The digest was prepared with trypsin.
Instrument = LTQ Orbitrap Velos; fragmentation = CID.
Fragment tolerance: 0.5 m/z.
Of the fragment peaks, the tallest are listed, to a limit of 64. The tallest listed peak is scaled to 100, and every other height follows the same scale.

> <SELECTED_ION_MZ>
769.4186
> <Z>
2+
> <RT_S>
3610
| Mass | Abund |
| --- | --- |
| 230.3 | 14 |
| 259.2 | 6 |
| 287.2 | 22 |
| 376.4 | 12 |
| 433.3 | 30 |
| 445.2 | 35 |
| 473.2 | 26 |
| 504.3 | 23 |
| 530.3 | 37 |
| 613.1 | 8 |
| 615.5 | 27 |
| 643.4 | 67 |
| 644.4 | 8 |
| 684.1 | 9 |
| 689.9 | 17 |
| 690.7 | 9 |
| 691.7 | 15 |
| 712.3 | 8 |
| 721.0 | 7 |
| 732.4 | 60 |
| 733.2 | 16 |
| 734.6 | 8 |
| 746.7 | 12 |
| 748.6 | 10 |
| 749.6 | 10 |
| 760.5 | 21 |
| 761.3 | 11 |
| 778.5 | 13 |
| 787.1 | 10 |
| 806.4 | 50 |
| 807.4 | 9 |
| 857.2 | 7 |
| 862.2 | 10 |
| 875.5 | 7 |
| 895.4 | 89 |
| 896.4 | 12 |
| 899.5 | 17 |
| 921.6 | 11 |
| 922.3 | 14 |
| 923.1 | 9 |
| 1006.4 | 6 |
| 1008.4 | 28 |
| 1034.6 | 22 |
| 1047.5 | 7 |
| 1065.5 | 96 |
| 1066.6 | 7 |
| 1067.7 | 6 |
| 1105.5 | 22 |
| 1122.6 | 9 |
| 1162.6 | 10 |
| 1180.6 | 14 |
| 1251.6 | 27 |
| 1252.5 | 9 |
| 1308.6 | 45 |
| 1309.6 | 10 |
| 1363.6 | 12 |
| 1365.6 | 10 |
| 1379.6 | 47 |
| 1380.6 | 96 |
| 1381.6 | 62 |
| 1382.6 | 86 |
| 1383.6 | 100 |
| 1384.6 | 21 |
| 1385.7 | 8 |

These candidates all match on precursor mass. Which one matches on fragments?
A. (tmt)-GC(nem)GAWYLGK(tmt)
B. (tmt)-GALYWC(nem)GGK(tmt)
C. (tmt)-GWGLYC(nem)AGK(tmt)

C = (tmt)-GWGLYC(nem)AGK(tmt). Matching b and y ions: 8 for A, 8 for B and 16 for C.

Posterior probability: 99%
Fragment annotation:
1065.5	y7
895.4	y5
643.4	b4
732.4	y4
806.4	b5
530.3	b3
445.2	a2
433.3	y2
1008.4	y6
1251.6	y8
473.2	b2
504.3	y3
287.2	b1
1105.5	b7
1034.6	b6
760.5	p-H2O++
733.2	y4 isotope
376.4	y1
896.4	y5 isotope
1162.6	b8
1252.5	y8 isotope
807.4	b5 isotope
644.4	b4 isotope
1066.6	y7 isotope
1047.5	y7-H2O
259.2	a1